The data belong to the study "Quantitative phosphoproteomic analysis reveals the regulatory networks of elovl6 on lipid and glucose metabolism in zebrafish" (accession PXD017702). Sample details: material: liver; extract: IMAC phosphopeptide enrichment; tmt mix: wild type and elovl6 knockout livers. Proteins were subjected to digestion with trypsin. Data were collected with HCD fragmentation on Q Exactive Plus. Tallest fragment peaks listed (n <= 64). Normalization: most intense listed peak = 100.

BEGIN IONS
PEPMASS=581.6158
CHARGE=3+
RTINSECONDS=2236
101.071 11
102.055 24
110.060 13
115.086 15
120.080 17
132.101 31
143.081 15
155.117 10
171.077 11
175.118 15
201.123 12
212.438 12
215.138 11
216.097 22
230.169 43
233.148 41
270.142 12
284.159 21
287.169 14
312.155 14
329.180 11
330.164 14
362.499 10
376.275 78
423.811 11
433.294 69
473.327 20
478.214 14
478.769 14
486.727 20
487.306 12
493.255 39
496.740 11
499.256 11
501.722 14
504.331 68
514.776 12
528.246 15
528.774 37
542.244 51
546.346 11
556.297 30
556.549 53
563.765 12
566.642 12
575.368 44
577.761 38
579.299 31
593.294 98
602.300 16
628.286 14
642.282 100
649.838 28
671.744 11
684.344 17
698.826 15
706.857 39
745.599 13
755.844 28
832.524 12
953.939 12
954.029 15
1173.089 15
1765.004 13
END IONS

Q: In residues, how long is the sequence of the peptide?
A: Peptide length = 12 residues.

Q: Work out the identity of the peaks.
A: y1 at 132.101 | y2 at 233.148 | b5++ at 478.214 | b6++ at 542.244 | b7++ at 577.761 | b8++ at 642.282 | b9++ at 698.826 | b10++ at 755.844 | y2-H2O at 215.138 | y3-H2O at 329.180 | y3-NH3 at 330.164 | b6-H3PO4++ at 493.255 | b7-H3PO4++ at 528.774 | b8-H3PO4++ at 593.294 | b9-H3PO4++ at 649.838 | b10-H3PO4++ at 706.857 | imm(Q) at 101.071 | imm(E) at 102.055 | cleaved tag at 230.169

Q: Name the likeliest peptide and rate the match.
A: [TMT6plex]-RLS[Phospho]EC[Carbamidomethyl]QAELNTL
Confidence: 99%
Alternatives: none

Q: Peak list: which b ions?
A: b5, b6, b7, b8, b9 and b10.

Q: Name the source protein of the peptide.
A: Histone-lysine N-methyltransferase SMYD3 isoform X1 (smyd3, A0AC58HNI9), residues 472 to 483.

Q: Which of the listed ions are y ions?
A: y1 and y2.

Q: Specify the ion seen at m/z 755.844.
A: m/z 755.844 is due to b10++, that is, the first 10 residues (RLSECQAELN), charge 2+.